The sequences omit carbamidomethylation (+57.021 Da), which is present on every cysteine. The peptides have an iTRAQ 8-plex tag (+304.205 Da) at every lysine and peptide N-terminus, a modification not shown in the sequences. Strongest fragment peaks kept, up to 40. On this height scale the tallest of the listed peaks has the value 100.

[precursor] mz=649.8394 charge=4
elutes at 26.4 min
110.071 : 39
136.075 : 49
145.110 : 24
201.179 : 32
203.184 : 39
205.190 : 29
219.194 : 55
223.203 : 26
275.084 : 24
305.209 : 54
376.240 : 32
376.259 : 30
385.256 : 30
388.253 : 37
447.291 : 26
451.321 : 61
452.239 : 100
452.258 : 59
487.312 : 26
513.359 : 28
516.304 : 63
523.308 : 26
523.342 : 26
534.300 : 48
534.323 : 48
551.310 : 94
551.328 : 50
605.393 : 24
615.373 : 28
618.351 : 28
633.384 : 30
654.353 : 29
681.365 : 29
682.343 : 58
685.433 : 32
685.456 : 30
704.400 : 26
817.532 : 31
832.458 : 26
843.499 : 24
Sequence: AASVAENCINYQQGTPHK
Confidence: 90%
Mods: only the fixed ones
Matched intensity: 27%
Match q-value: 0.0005
Protein match: Cystatin LXN-type domain-containing protein (LXN, A0ABI7WYP2)
Neutral mass: 2595.328 Da
Order not fixed by the main ion series: A1-A2, A5-Q13, G14-T15, P16-H17
Interpreted peaks: 451.32 is y1 +K | 685.43 is y3 +PH | 843.50 is y5 +GT | 447.29 is b2 +AA | 534.32 is b3 +S | 633.38 is b4 +V | 516.30 is b3-18 | 615.37 is b4-18 | 605.39 is a4 | 110.07 is H immonium | 136.08 is Y immonium

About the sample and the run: The sample derives from Felis catus. Conditions of this sample: time: 7 days post-infection. The peptides come from proteins digested with trypsin. The instrument used was TripleTOF 5600.